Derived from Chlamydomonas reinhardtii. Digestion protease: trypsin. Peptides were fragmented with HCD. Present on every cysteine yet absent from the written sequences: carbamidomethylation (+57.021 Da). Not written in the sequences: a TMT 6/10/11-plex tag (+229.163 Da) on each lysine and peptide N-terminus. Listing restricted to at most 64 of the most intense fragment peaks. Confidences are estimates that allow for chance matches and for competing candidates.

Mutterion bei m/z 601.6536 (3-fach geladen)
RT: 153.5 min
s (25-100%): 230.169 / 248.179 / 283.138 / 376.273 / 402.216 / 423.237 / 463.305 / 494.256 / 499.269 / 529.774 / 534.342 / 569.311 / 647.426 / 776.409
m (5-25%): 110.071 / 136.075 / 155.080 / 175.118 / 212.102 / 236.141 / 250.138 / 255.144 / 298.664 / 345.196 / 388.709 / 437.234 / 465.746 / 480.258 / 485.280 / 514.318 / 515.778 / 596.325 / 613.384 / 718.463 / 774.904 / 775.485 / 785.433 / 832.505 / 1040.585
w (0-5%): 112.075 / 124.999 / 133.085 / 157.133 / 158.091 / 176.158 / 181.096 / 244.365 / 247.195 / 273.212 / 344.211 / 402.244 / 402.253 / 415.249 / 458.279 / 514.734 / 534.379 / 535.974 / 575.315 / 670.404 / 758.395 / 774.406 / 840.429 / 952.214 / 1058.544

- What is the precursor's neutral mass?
  The expression (m/z − 1.00728) × 3 evaluates to 1801.939 Da.

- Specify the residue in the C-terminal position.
  Lysine, symbol K.

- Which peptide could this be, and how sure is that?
  #1 DGPPPT(ph)PGGAIASK, confident

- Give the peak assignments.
  155.080 (int(GP)); 212.102 (int(PGG)); 230.169 (tag ion); 283.138 (int(PGGA)); 345.196 (b1); 376.273 (y1); 402.216 (b2); 463.305 (y2); 499.269 (b3); 534.342 (y3); 596.325 (b4); 647.426 (y4); 718.463 (y5); 775.485 (y6); 776.409 (b6-H3PO4); 832.505 (y7); 1058.544 (b10-H3PO4)

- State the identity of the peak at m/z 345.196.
  m/z 345.196 = b1; the first residue (D), charge 1+.